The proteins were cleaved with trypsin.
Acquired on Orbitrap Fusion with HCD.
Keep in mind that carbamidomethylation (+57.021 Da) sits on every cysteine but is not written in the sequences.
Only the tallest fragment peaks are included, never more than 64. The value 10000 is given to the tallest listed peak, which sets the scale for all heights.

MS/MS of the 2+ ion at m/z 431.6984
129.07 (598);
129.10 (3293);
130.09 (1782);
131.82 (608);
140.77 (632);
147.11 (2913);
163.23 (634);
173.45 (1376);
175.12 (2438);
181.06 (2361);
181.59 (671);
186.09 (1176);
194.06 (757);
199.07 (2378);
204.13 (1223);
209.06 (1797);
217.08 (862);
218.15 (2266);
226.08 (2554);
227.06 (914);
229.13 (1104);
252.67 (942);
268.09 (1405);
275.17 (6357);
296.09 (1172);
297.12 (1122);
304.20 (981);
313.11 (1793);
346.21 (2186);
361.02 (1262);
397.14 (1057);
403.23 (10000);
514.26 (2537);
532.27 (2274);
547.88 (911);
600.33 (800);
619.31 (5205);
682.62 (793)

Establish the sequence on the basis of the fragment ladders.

The neutral mass calculated from the precursor m/z 431.6984 and charge 2+ is 861.382 Da.

The y ions, taken from the C-terminus, build up from water plus a proton (19.018):
y1 147.11: +128.09 = K
y2 218.15: +71.04 = A
y3 275.17: +57.02 = G
y4 346.21: +71.04 = A
y5 403.23: +57.02 = G
y6 532.27: +129.04 = E
y7 619.31: +87.04 = S
Delta mass, final y ion to intact peptide (MH+): 243.08 = a mass that would fit D + Q, or E + N

Combined: [243.08]SEGAGAK. These steps give only the mass of each gap.

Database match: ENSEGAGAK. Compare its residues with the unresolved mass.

243.08: EN, 243.086 by calculation
The whole peptide comes to 861.383 Da, against 861.382 measured.

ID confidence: very high
Identified fragments:
129.07  int. GA
129.10  y1-H2O
130.09  y1-NH3
147.11  y1
186.09  int. GAG
199.07  int. SE-H2O
217.08  int. SE
218.15  y2
226.08  b2-H2O
227.06  b2-NH3
275.17  y3
313.11  b3-H2O
346.21  y4
403.23  y5
514.26  y6-H2O
532.27  y6
619.31  y7